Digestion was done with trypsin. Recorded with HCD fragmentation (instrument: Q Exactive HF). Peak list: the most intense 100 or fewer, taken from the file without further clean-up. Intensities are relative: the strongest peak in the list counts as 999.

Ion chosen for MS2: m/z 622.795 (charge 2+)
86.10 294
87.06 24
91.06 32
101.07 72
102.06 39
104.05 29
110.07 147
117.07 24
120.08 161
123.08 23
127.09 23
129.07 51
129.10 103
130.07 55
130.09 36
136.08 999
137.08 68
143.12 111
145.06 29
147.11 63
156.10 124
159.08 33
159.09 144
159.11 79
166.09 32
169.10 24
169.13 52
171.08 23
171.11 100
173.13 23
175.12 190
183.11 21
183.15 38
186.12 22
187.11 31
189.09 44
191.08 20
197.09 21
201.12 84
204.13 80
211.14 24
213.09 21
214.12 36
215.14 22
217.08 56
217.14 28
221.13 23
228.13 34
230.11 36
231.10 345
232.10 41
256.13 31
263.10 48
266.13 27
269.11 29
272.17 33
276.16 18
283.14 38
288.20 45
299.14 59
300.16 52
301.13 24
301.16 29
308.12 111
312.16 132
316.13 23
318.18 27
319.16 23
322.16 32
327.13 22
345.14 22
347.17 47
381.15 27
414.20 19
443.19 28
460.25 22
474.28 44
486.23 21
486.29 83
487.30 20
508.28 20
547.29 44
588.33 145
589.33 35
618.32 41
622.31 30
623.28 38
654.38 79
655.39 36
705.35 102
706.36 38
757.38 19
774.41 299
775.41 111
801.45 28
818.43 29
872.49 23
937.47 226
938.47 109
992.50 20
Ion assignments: 86.10 (L/I immonium), 87.06 (N immonium), 117.07 (a2), 136.08 (Y immonium), 137.08 (Y immonium M+1), 145.06 (b2), 159.09 (W immonium), 175.12 (y1), 288.20 (y2), 308.12 (b3), 474.28 (y3), 588.33 (y4), 589.33 (y4 M+1), 757.38 (y5-NH3), 774.41 (y5), 775.41 (y5 M+1), 937.47 (y6), 938.47 (y6 M+1)
Sequences that fit:
1. SGYYWNWIR (0.99)
PTMs: none; Molecular formula: C61H77N15O14; Theoretical neutral mass: 1243.5774 Da; Explained intensity: 43%; Precursor neutral mass: 1243.575 Da; Residues whose order the peaks leave open: S1-G2